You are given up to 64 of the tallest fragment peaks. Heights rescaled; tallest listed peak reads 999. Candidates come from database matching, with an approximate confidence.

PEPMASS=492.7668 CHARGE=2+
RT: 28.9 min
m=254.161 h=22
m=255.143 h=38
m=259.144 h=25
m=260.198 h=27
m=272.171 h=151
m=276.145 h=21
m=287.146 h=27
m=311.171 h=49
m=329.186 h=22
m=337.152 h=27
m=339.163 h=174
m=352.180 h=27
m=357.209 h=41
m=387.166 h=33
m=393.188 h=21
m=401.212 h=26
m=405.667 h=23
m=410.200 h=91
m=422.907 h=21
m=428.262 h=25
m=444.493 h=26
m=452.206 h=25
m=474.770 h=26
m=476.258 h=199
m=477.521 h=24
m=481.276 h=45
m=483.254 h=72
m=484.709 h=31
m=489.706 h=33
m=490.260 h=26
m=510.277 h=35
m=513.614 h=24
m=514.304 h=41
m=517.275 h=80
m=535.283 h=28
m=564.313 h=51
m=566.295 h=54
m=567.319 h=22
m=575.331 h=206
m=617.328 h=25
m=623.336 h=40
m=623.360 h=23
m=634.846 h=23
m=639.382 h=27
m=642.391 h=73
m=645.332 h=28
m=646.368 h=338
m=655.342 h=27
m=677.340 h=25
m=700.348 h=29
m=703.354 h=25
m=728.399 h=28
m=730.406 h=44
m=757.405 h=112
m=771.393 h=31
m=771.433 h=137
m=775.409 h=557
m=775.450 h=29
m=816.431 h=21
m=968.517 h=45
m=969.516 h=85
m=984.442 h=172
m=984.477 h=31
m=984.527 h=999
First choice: unidentified
Measured neutral mass: 983.519 Da

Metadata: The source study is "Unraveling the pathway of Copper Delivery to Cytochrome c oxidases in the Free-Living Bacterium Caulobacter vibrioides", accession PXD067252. The sample was obtained from Caulobacter vibrioides NA1000. Recorded for this sample: strain: NA1000; material: whole cells. Proteolysis was carried out with trypsin. Mass spectrometer used: timsTOF Pro.